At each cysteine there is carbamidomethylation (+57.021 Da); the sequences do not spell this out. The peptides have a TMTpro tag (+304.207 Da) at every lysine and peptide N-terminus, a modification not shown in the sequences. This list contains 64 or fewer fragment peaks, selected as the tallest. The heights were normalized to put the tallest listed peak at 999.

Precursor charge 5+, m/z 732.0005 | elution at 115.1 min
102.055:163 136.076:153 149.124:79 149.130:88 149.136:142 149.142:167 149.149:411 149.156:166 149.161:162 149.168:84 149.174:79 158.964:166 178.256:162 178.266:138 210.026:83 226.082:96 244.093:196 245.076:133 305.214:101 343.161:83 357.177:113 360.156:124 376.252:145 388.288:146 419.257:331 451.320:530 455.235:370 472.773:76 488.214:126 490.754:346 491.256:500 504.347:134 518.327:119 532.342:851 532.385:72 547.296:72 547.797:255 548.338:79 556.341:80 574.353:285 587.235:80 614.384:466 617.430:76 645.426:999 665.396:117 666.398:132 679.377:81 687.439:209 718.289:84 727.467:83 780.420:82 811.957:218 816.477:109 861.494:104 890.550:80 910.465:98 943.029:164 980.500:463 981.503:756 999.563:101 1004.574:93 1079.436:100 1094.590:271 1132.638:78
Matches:
#1 APTIEQMKDVYIVQDLMETDLYK	confident
PTMs: only the fixed ones; Theoretical neutral mass: 3654.9710 Da; Error: -1.3 ppm; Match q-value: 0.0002
Identified fragments:
y1: 451.320
y2: 614.384
y3: 727.467
b1: 376.252
b3: 574.353
b4: 687.439
b5: 816.477
b9^2: 811.957
b10^2: 861.494
b11^2: 943.029
b12^2: 999.563
b3-H2O: 556.341
internal VQD: 343.161
internal QDL: 357.177
internal QDLM: 488.214
internal MKD: 679.377
Imm-E: 102.055
Imm-Y: 136.076
cleaved tag: 305.214

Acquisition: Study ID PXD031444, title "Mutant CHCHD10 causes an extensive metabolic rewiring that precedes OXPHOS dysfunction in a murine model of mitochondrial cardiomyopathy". The origin of the sample is Mus musculus. Recorded for this sample: material: heart. Proteins were proteolysed with trypsin. The instrument in this experiment was Orbitrap Fusion Lumos; ions were fragmented by HCD.